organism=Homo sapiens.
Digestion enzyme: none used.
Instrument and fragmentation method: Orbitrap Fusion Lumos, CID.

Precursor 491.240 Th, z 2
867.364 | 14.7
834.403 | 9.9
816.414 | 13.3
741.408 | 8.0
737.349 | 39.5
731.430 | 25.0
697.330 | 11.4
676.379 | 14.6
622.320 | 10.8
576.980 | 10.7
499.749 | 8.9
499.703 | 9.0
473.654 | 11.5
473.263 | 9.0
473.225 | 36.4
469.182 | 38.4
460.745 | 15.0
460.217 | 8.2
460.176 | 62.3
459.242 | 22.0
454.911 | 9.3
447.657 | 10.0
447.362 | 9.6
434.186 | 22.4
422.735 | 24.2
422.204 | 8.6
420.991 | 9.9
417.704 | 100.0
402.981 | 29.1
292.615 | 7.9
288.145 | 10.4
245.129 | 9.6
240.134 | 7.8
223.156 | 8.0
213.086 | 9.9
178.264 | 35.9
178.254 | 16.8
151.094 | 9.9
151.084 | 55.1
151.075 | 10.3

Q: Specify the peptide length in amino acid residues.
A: Its length is 8 residues.

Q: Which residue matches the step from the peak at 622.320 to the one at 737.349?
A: With a residue mass of 115.027, aspartate (D) matches the gap of 115.029.

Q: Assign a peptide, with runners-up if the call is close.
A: FPDTVKQM[+15.9949] [firm, 99%]

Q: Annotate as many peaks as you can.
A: y(7)++ at 417.70 | y(6) at 737.35 | precursor-CH4SO++ at 459.24 | b(7) at 816.41 | y(5) at 622.32 | y(7) at 834.40 | b(2) at 245.13 | y(3) at 422.20

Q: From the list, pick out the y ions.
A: y3, y5, y6 and y7.

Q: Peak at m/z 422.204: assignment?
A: The signal at m/z 422.204 corresponds to y(3), namely the last 3 residues (KQM), charge 1+.

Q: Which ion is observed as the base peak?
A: m/z 417.704 corresponds to y(7)++, i.e. the last 7 residues (PDTVKQM), charge 2+.